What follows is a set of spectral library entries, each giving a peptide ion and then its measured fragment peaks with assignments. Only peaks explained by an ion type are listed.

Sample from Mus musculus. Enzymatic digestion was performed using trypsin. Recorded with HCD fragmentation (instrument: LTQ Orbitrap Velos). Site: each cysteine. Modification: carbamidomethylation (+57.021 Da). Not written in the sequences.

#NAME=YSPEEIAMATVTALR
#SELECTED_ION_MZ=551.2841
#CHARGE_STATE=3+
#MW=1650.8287
"460.287","1000" = y4
"356.144","816" = int(PEE)
"136.075","594" = imm Y
"660.404","549" = y6
"175.118","480" = y1
"559.355","475" = y5
"227.102","473" = int(PE)
"731.442","438" = y7
"223.107","326" = a2
"173.129","251" = int(TV-CO)
"359.239","250" = y3
"199.107","240" = int(PE-CO)
"271.177","238" = y2-NH3
"469.228","223" = int(PEEI)
"540.265","198" = int(PEEIA)
"862.475","183" = y8
"713.439","179" = y7-H2O
"288.203","142" = y2
"173.092","132" = int(AT)
"915.492","126" = y9-H2O
"933.512","125" = y9
"201.122","122" = int(TV)
"158.093","118" = y1-NH3
"844.464","107" = y8-H2O
"251.100","105" = b2
"606.238","103" = b5
"175.089","96" = int(AM-CO)
"259.092","93" = int(EE)
"719.321","88" = b6
"443.175","86" = int(SPEE)
"203.085","83" = int(AM)
"183.113","80" = int(TV-H2O)
"342.214","78" = y3-NH3
"790.347","77" = b7
"145.097","75" = int(AT-CO)
"185.129","63" = int(IA)
"155.082","62" = int(AT-H2O)
Est. probability: 99%

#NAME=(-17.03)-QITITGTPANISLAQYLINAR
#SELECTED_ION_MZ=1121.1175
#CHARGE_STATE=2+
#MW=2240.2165
"1148.648","1000" = y10
"326.170","594" = b3
"948.527","558" = y8
"540.302","534" = b5
"283.139","518" = int(PAN)
"360.199","416" = y3
"411.261","344" = a4
"175.119","334" = y1
"473.283","333" = y4
"421.245","318" = b4-H2O
"749.428","305" = y6
"877.486","304" = y7
"215.139","296" = int(IT)
"522.292","289" = b5-H2O
"439.254","283" = b4
"1261.716","280" = y11
"187.144","273" = int(IT-CO)
"1375.779","270" = y12
"1061.602","268" = y9
"586.367","266" = y5
"396.224","218" = int(PANI)
"316.188","211" = int(TIT)
"298.177","199" = a3
"579.316","187" = b6-H2O
"343.168","185" = y3-NH3
"308.159","181" = b3-H2O
"246.157","145" = y2
"169.097","138" = int(PA)
"260.125","134" = int(TGT)
"197.129","133" = a2
"159.074","106" = int(TG)
"483.258","99" = int(PANIS)
"698.370","96" = b7
"680.351","92" = b7-H2O
"412.255","75" = int(LINA)
"158.092","75" = y1-NH3
"476.249","73" = int(LAQY)
"597.318","72" = b6
Est. probability: 99%